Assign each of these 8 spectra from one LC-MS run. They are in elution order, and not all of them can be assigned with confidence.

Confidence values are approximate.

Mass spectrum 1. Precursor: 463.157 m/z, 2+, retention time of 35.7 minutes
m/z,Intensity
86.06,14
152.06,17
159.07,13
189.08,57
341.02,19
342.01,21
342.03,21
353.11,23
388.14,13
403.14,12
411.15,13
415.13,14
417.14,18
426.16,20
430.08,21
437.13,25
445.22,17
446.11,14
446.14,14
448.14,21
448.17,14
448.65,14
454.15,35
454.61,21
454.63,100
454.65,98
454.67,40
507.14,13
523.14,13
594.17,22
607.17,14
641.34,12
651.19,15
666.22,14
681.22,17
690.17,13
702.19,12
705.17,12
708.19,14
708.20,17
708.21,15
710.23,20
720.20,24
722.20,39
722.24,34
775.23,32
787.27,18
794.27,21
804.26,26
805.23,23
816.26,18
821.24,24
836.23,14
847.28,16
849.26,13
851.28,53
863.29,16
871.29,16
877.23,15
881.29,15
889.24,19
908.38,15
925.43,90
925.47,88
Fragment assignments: nothing assigned
Candidates: no peptide assigned

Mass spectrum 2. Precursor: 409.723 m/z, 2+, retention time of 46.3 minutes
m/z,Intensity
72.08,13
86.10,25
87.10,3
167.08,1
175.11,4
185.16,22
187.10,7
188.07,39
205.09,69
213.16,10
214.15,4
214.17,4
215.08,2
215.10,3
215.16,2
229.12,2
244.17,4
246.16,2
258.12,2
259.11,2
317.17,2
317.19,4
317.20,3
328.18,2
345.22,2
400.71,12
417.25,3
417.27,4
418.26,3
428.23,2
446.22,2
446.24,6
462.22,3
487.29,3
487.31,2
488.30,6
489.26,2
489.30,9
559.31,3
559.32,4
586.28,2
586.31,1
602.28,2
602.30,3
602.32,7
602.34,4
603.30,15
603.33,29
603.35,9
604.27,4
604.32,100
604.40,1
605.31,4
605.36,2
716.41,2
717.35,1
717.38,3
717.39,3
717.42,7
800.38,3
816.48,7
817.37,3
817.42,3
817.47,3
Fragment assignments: nothing assigned
Candidates: not identified

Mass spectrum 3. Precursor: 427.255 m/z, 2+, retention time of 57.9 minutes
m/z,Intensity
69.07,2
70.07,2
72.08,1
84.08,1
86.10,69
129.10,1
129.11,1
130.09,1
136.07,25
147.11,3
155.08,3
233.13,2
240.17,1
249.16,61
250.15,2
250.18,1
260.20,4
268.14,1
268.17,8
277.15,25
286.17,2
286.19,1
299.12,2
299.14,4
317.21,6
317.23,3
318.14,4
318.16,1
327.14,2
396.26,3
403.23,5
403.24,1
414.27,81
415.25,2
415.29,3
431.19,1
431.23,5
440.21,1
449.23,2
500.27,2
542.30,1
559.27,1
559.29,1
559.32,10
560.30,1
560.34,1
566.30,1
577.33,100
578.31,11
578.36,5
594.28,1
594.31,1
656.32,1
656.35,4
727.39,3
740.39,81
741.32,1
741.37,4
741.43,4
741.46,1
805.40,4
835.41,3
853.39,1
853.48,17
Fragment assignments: nothing assigned
Candidates: no confident match

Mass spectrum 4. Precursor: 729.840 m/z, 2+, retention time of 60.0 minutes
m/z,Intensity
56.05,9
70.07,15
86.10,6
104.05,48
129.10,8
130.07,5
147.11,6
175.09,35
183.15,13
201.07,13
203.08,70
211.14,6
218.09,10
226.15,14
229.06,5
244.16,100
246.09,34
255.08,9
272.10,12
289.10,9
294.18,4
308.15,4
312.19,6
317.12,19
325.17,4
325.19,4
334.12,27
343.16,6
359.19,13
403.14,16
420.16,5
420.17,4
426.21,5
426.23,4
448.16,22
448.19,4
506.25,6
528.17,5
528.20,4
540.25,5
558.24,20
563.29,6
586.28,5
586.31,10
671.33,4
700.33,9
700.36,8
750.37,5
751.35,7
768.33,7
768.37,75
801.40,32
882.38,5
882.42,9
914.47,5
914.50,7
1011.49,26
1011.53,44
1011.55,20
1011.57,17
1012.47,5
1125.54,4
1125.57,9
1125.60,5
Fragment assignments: nothing assigned
Candidates: unidentified

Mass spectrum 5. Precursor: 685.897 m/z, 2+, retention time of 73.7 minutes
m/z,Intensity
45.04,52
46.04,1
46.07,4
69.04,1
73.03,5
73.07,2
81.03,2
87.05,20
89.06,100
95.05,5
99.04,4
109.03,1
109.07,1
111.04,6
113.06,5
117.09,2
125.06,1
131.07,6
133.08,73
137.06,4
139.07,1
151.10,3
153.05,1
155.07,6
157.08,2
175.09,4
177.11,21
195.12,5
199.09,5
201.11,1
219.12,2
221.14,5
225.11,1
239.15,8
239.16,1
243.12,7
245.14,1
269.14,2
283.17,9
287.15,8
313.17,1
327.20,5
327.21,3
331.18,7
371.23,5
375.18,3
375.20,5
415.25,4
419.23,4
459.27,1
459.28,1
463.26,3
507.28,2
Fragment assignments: nothing assigned
Candidates: no peptide assigned

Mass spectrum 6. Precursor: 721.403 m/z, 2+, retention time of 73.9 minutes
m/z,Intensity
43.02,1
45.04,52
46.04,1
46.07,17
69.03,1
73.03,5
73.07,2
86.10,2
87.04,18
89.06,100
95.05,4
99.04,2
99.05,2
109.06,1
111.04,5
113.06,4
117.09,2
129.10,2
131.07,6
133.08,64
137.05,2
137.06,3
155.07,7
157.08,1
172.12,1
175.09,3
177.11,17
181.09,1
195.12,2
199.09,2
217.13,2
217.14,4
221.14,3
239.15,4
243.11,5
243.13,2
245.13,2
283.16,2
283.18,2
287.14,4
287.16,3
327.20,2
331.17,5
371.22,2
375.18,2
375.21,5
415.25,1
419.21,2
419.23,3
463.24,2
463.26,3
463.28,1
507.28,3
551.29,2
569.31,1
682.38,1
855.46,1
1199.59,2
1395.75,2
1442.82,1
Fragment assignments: nothing assigned
Candidates: unidentified

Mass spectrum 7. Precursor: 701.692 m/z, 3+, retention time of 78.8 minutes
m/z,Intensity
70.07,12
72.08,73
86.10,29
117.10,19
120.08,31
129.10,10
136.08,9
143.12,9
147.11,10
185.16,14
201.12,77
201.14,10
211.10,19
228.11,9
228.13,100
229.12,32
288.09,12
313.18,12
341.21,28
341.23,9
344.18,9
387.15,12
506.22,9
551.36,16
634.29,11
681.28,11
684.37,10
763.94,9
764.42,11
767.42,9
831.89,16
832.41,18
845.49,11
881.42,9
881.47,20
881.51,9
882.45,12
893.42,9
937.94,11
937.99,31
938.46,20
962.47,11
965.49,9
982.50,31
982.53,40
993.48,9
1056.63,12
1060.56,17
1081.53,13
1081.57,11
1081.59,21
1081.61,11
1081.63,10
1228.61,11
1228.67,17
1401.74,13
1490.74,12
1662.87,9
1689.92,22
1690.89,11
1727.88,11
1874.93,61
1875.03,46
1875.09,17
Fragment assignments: {"Imm-V": 72.08, "Imm-L/I": 86.10, "Imm-F": 120.08, "Imm-Y": 136.08, "y1": 147.11, "internal-VT": 201.12, "b2-NH3": 211.10, "b2": 228.13, "internal-GDD": 288.09, "b3": 341.21, "internal-VGDD": 387.15, "y4": 551.36, "y6": 767.42, "y14++": 831.89, "y15++": 881.42, "y7": 881.47, "y16++": 937.99, "y8-NH3": 965.49, "y8": 982.53, "y17-NH3++": 993.48, "y9": 1081.59, "y10": 1228.67, "y12": 1490.74, "y16": 1874.93}
Candidates:
  VQLVGDDFFVTNTDYLKK at M+1, 90%

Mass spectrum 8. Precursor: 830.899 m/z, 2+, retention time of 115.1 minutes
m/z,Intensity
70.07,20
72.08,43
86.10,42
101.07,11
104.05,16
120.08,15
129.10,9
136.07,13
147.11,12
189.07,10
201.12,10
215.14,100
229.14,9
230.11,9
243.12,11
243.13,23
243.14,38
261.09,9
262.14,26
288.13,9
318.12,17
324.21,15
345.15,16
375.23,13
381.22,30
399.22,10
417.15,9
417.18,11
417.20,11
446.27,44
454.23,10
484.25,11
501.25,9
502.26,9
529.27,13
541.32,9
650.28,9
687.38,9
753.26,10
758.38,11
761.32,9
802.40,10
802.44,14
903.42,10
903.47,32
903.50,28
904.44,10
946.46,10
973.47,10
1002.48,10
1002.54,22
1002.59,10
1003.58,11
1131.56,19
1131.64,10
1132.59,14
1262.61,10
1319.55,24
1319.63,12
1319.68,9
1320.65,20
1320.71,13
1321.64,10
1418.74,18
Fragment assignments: nothing assigned
Candidates: none found

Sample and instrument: Conditions of this sample: organism: Lactobacillus reuteri; strain: ATCC 23272; material: cell pellet; time: 60 h growth; medium: MRS broth, anaerobic. For digestion, trypsin was used. The instrument in this experiment was TripleTOF 5600.